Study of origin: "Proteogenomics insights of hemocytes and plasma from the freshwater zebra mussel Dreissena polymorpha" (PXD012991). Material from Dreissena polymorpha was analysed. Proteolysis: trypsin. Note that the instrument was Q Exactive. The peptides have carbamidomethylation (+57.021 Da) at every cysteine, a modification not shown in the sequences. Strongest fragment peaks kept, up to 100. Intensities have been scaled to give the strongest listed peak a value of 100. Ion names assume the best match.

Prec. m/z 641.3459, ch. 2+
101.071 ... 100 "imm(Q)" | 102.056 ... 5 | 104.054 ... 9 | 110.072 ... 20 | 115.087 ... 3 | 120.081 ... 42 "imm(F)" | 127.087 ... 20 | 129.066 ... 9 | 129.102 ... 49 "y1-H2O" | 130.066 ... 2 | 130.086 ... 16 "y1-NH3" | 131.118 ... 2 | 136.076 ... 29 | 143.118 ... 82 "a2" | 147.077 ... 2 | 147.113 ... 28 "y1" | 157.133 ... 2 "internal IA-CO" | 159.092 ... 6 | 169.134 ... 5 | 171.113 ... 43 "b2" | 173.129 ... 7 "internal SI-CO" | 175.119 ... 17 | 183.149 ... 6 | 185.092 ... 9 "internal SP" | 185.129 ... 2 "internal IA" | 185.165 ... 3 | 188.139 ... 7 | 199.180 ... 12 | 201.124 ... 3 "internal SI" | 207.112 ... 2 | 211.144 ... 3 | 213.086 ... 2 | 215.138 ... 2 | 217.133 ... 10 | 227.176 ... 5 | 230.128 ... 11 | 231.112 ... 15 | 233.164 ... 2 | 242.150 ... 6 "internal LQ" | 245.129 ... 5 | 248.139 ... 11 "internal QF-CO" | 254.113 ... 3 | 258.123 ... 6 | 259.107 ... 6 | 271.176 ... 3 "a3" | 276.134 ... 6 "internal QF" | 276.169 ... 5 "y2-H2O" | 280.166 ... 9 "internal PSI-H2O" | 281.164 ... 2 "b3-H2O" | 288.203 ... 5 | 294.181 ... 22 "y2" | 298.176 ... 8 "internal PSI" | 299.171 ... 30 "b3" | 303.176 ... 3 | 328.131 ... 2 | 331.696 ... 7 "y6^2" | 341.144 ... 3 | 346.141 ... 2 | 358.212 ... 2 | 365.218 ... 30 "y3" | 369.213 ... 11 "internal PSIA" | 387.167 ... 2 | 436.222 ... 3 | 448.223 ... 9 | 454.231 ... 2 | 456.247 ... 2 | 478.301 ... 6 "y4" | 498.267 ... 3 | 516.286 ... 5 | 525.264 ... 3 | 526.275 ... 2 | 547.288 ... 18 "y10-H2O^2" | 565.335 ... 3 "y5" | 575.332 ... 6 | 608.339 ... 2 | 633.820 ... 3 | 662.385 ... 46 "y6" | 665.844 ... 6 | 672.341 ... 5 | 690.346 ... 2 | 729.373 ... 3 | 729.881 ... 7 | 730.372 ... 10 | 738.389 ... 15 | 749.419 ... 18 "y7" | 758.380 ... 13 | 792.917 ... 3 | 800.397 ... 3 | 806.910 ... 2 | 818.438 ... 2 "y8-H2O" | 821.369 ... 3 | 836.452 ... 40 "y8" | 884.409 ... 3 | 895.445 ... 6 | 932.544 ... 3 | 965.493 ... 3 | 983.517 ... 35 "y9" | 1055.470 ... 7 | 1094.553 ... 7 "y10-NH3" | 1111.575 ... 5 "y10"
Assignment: GLQFSSPSIAFK
Certainty: 99%
Chemical formula: C60H92N14O17; Monoisotopic mass: 1280.6765 Da; Precursor error: +0.6 ppm; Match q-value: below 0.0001; Protein: Uncharacterized protein (DPMN_145833, A0A9D4F4T3); Position in protein: 227-238; Measured neutral mass: 1280.677 Da